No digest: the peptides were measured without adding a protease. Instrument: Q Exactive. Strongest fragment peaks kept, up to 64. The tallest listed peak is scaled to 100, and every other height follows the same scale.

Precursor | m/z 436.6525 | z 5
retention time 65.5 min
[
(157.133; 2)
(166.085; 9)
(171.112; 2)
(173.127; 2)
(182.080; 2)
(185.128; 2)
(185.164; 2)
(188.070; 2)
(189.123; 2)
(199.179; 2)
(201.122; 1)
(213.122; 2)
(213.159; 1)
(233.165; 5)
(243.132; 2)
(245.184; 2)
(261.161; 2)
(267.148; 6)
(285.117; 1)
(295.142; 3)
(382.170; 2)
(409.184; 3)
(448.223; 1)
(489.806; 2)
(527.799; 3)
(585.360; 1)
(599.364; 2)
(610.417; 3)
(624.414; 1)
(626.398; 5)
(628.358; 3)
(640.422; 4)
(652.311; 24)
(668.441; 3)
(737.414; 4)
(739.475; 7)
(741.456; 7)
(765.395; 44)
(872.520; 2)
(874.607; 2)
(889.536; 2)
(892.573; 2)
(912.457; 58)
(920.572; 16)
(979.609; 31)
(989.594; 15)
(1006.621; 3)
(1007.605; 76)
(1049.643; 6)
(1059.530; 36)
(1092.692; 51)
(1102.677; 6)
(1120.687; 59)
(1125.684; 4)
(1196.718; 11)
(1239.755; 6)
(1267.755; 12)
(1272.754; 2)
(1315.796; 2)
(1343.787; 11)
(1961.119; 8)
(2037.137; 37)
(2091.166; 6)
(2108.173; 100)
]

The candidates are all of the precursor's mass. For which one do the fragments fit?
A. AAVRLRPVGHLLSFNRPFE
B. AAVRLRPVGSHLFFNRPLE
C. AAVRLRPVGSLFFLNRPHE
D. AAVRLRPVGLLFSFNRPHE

Answer: C

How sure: 99%
Assignments:
2108.173: y18
1007.605: b10
1120.687: b11
912.457: y7
1092.692: a11
765.395: y6
2037.137: y17
1059.530: y8
979.609: a10
652.311: y5
920.572: b9
989.594: b10-H2O
1267.755: b12
267.148: internal-FF-CO
1102.677: b11-H2O
1239.755: a12
295.142: internal-FF
382.170: y3
892.573: a9
173.127: internal-SL-CO
171.112: internal-AV
201.122: internal-SL
285.117: y2
448.223: y7-NH3 2+